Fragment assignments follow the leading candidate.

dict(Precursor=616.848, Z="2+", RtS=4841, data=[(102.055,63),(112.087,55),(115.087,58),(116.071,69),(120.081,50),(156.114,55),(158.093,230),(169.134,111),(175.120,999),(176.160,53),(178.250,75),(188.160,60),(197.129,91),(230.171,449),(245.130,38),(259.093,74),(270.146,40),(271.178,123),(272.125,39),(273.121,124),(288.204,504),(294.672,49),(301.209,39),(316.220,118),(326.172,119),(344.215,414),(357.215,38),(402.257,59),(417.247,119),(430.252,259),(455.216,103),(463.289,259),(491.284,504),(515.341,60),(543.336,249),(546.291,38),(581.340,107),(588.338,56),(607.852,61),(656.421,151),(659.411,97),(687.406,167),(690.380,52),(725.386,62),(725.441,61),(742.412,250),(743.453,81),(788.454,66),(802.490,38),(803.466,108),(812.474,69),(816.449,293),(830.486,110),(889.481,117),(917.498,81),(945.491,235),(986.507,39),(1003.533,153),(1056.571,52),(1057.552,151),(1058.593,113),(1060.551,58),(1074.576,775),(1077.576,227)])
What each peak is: 175.120 -> y1 +R; 288.204 -> y2 +L; 417.247 -> y3 +E; 546.291 -> y4 +E; 742.412 -> y6 +PV; 889.481 -> y7 +F; 344.215 -> b1 +[+229.1629]-N; 491.284 -> b2 +F; 588.338 -> b3 +P; 687.406 -> b4 +V; 816.449 -> b5 +E; 945.491 -> b6 +E; 158.093 -> y1-NH3; 271.178 -> y2-NH3; 725.386 -> y6-NH3; 316.220 -> a1; 463.289 -> a2; 659.411 -> a4; 788.454 -> a5; 917.498 -> a6; 169.134 -> int(PV-CO); 197.129 -> int(PV); 245.130 -> int(FP); 259.093 -> int(EE); 326.172 -> int(PVE); 455.216 -> int(PVEE); 102.055 -> imm E; 112.087 -> imm R-NH3; 120.081 -> imm F; 230.171 -> tag ion
Best hit: [+229.1629]-NFPVEELR
ID confidence: very strong
Alternatives: nothing close
Chemical formula: C53[13C]4H90N13[15N]O16; Calculated monoisotopic mass: 1231.6764 Da; Residues the ladder does not order: none

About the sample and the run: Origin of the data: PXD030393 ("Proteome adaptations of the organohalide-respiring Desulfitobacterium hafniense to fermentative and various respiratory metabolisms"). This sample is of Desulfitobacterium hafniense DCB-2 origin. Digestion of the proteins employed trypsin. These are HCD spectra acquired on Orbitrap Fusion Lumos.